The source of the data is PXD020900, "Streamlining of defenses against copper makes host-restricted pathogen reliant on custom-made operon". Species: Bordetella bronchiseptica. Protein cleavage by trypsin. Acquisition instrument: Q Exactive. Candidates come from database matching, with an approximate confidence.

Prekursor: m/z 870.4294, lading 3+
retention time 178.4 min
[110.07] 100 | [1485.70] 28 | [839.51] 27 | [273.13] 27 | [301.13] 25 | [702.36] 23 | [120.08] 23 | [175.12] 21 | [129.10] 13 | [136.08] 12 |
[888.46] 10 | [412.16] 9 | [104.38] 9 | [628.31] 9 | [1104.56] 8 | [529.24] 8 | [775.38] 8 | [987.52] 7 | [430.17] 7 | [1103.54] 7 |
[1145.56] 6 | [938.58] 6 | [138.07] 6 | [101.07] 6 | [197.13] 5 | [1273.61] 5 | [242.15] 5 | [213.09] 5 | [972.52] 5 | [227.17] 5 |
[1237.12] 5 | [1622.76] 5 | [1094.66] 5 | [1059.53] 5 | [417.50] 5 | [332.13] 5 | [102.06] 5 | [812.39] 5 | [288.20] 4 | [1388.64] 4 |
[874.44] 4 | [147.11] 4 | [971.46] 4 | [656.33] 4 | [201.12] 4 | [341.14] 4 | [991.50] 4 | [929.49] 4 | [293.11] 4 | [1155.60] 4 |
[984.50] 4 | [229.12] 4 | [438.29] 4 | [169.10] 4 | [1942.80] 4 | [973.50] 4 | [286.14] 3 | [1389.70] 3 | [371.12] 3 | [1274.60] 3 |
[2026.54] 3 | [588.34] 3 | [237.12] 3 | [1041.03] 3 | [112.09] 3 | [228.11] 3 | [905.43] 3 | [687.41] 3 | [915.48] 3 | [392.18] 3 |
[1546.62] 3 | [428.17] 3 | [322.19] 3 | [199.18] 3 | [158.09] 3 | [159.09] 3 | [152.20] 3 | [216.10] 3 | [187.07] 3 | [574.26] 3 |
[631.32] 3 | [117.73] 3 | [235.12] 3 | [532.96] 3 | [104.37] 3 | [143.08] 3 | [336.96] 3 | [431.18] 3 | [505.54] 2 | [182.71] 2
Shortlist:
* HYEVVFIVHPDQSEQVPAMVER (secure)
Modifications: none
Molecular formula: C117H177N31O35S
Bonds covered: 14 of 21
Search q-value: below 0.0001
From protein: Small ribosomal subunit protein bS6 (rpsF, Q7WL35)
Protein positions: 3-24
Precursor neutral mass: 2608.266 Da
Fragment matches:
* 101.07 = imm. Q
* 102.06 = imm. E
* 110.07 = imm. H
* 112.09 = imm. R-NH3
* 120.08 = imm. F
* 136.08 = imm. Y
* 158.09 = y1-NH3
* 169.10 = int PA
* 175.12 = y1
* 197.13 = int VP
* 201.12 = int EV-CO
* 213.09 = int PD
* 216.10 = int QS
* 229.12 = int EV
* 235.12 = int HP
* 273.13 = a2
* 293.11 = int YE
* 301.13 = b2
* 341.14 = int PDQ
* 392.18 = int YEV
* 412.16 = b3-H2O
* 430.17 = b3
* 529.24 = b4
* 628.31 = b5
* 702.36 = y6
* 775.38 = b6
* 888.46 = b7
* 929.49 = y8
* 987.52 = b8
* 991.50 = y17++
* 1041.03 = y18++
* 1145.56 = y10
* 1273.61 = y11
* 1388.64 = y12
* 1485.70 = y13
* 1622.76 = y14